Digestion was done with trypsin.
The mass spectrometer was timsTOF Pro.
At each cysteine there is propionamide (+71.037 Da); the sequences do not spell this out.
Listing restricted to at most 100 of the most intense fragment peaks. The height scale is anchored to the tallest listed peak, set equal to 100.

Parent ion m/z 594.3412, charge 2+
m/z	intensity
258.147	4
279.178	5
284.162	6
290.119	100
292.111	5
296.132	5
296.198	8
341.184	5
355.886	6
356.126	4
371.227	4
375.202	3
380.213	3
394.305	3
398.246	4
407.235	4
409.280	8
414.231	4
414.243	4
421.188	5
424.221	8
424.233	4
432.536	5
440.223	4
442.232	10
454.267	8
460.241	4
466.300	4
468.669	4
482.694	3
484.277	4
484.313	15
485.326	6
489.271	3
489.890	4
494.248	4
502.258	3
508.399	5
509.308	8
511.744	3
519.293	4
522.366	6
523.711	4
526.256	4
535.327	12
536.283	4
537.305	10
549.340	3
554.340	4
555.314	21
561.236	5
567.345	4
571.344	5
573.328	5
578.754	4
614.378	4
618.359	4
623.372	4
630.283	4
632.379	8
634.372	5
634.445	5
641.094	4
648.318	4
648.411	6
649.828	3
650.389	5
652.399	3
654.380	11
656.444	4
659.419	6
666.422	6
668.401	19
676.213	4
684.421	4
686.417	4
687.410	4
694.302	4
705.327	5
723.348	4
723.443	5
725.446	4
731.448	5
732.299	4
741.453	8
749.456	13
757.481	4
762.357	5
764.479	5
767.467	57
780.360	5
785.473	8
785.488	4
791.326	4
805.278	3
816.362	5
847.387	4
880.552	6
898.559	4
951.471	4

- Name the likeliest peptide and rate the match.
  VLLGTSLTIPC
Probability correct: 98%

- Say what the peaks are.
  y2 = 290.119, b5-H2O = 466.300, b5 = 484.313, b6 = 571.344, b7-H2O = 666.422, b7 = 684.421, a8 = 757.481, b8-H2O = 767.467, b8 = 785.473, b9-H2O = 880.552, b9 = 898.559